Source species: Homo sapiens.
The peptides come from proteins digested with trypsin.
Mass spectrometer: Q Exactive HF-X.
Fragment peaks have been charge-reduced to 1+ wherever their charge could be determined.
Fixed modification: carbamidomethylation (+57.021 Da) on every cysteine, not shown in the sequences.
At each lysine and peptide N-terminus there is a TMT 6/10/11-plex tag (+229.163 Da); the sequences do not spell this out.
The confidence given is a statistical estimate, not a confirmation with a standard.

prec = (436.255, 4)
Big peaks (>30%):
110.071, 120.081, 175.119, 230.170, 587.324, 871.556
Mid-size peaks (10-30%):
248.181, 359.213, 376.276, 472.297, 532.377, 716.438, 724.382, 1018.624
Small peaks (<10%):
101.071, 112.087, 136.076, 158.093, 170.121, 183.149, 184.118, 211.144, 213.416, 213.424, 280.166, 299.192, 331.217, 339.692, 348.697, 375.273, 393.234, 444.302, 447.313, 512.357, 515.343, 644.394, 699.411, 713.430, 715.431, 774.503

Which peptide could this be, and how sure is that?
ELDHFPLEKR, probability 0.99

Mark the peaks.
immonium H 110.071 | immonium R-17 112.087 | immonium F 120.081 | y1-17 158.093 | y1 175.119 | internal PL-28 183.149 | internal PL 211.144 | intact tag 230.170 | y3^2+ 331.217 | b1 359.213 | a2 444.302 | b2 472.297 | y2 532.377 | b3 587.324 | y3-17 644.394 | b4 724.382 | y4 774.503 | y5 871.556 | y6 1018.624

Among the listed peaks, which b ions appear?
b1, b2, b3 and b4.

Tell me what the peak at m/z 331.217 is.
Identity of m/z 331.217: y3^2+ - the last 3 residues (EKR), charge 2+.

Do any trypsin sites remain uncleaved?
The enzyme failed to cut after K9, giving a count of 1.

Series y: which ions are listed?
y1, y2, y3, y4, y5 and y6.